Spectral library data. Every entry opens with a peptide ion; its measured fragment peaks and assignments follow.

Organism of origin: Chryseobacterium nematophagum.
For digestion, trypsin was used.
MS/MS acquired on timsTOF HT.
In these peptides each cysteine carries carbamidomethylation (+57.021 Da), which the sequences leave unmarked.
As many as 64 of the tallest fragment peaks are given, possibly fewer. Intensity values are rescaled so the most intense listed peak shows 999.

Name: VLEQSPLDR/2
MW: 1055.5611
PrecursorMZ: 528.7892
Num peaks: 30
250.644 10 y(4)(2+)
290.149 10 y(2)
327.128 12
342.204 16 b(3)
371.188 12
396.189 11
403.229 29 y(3)
413.207 16 internal-SPLD
483.256 41 y(4)-NH3
500.283 287 y(4)
557.297 17 b(5)
569.309 11 y(5)-H2O
570.285 11 y(5)-NH3
587.316 433 y(5)
651.339 11
680.337 10
697.351 10
697.368 52 y(6)-H2O
698.350 116 y(6)-NH3
715.349 11
715.375 518 y(6)
808.400 13
809.383 41
825.408 12
826.407 112 y(7)-H2O
827.397 21 y(7)-NH3
844.418 999 y(7)
939.491 13 y(8)-H2O
940.479 17 y(8)-NH3
957.501 174 y(8)
Confidence: high, 99%

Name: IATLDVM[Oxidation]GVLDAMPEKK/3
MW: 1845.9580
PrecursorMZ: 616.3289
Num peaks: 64
330.165 148 internal-TLD
355.197 166 internal-PEK
401.205 72 internal-ATLD
401.244 71
419.163 61
474.213 59
490.235 104
501.305 999 y(4)
514.281 55 b(5)
518.227 55
559.247 166
576.275 46
585.813 119
595.344 120 b(6)-H2O
630.310 128
632.345 233 y(5)
633.289 69
633.304 63
634.349 58
652.379 46
667.343 117 y(12)(2+)
672.327 53
686.314 49
703.365 147
703.384 410 y(6)
714.344 65
760.390 76 b(7)
768.383 52
785.388 82
785.415 100
799.397 90
799.404 154 b(8)-H2O
800.430 59
803.394 87
817.409 49 b(8)
817.424 48
818.400 483 y(7)
818.416 244
820.416 72
823.917 50
832.439 113
898.475 87 b(9)-H2O
931.490 747 y(8)
948.410 50
1030.559 105 y(9)
1031.523 51
1087.574 462 y(10)
1087.608 47
1169.612 96
1234.613 175 y(11)
1237.627 58
1333.694 216 y(12)
1431.695 61 y(13)-NH3
1448.720 477 y(13)
1497.813 228
1561.806 348 y(14)
1599.801 131
1662.846 515 y(15)
1669.889 94 y(16)-CH4SO
1715.891 56 y(16)-H2O
1715.901 60
1733.877 318
1733.884 333 y(16)
1829.964 79
Confidence: high, 99%

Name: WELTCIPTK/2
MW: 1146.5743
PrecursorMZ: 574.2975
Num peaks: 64
243.112 53
270.111 53
299.103 250
316.126 122 b(2)
327.202 73 y(3)-H2O
341.209 71
345.214 314 y(3)
357.159 82
376.185 110
386.729 70
392.210 60
407.679 69
413.221 105
414.229 72
458.291 53
458.302 66 y(4)
472.349 89
474.215 53
485.240 53
486.213 86
488.263 55
502.267 78
509.232 88
510.244 54
513.225 62
513.238 66
533.312 60
535.281 70
543.779 77
553.309 62
557.273 55
565.780 188 precursor-NH3(2+)
566.284 231 precursor-NH3(2+)+i
566.307 95
585.322 69
596.318 60
598.259 73
617.228 55
617.300 92
618.334 83 y(5)
644.020 79
646.663 74
647.346 58
666.859 72
668.353 52
699.349 95
719.385 465 y(6)
729.352 126
732.410 86
757.348 59
778.362 53
780.370 66
824.353 57
832.461 999 y(7)
833.452 105
842.491 105
843.431 57
875.425 61
887.475 83
894.390 53
961.501 256 y(8)
961.513 179
975.544 66
1032.458 55
Confidence: high, 99%